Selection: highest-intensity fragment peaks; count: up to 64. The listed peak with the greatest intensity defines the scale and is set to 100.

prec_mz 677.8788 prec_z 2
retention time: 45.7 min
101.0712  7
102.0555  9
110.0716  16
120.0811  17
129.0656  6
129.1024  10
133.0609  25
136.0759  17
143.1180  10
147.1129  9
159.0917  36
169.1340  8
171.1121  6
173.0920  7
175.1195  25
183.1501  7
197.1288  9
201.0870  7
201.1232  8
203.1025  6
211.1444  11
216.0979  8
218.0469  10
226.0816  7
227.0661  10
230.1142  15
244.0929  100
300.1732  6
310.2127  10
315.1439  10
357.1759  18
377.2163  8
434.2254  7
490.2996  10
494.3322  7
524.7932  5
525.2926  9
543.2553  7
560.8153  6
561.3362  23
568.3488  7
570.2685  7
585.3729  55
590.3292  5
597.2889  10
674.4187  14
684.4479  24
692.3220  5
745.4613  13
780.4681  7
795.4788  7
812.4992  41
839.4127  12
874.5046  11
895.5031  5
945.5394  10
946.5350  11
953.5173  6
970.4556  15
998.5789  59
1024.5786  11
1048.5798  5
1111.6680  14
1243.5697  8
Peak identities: 175.1195 (y1); 585.3729 (y5); 684.4479 (y6); 812.4992 (y7); 998.5789 (y8); 1111.6680 (y9); 244.0929 (b2); 357.1759 (b3); 543.2553 (b4); 568.3488 (y5-NH3); 795.4788 (y7-NH3); 226.0816 (b2-H2O); 227.0661 (b2-NH3); 216.0979 (a2); 169.1340 (int. VP-CO); 183.1501 (int. PL-CO); 197.1288 (int. VP); 211.1444 (int. PL); 300.1732 (int. IW); 310.2127 (int. VPL); 315.1439 (int. WQ); 101.0712 (imm Q); 159.0917 (imm W)
Putative peptide: DQIWQVPLTVR
Match confidence: 0.99
Formula: C62H99N17O17 | Theoretical neutral mass: 1353.7405 Da | Mass error: +1.9 ppm | Matched intensity: 54%
Further peaks fit a co-eluting peptide: ISWMEIYTGEK, charge 2, m/z 678.83; its peaks: 147.1129 (y1); 201.1232 (b2); 434.2254 (y4); 597.2889 (y5); 839.4127 (y7); 970.4556 (y8); 1243.5697 (y10)

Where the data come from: The protease used was trypsin. Data were collected on Q Exactive.